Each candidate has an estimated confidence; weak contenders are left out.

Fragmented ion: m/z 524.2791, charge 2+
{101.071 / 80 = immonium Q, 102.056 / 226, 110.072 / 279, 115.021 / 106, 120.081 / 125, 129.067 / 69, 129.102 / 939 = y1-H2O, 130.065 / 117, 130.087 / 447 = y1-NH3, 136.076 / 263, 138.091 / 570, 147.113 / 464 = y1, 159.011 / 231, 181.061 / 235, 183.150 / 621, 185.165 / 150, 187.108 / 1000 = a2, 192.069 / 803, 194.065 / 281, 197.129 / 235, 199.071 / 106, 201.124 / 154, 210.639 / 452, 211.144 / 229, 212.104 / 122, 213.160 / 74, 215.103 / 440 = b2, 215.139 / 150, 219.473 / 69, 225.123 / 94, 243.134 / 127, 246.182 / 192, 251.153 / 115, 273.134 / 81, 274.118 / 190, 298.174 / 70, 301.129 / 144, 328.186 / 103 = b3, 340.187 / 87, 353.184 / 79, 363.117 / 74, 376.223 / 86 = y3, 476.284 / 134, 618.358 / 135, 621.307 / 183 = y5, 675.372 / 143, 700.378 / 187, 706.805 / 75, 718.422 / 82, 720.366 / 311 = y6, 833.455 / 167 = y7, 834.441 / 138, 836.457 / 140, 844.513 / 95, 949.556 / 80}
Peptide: DVIVNMTQK (0.99)
PTMs: none
Elemental formula: C44H78N12O15S
Cleavages seen: 5 of 8
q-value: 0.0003
Source protein: Resolvase homolog YokA (yokA, O32006)
Residues: 507-515
Neutral mass: 1046.544 Da
Stretches of unproven order: D1-V2, N5-M6, T7-Q8

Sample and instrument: Sample organism: Bacillus subtilis subsp. subtilis str. 168. Sample conditions: strain: 168. Digested with trypsin. The data come from Q Exactive.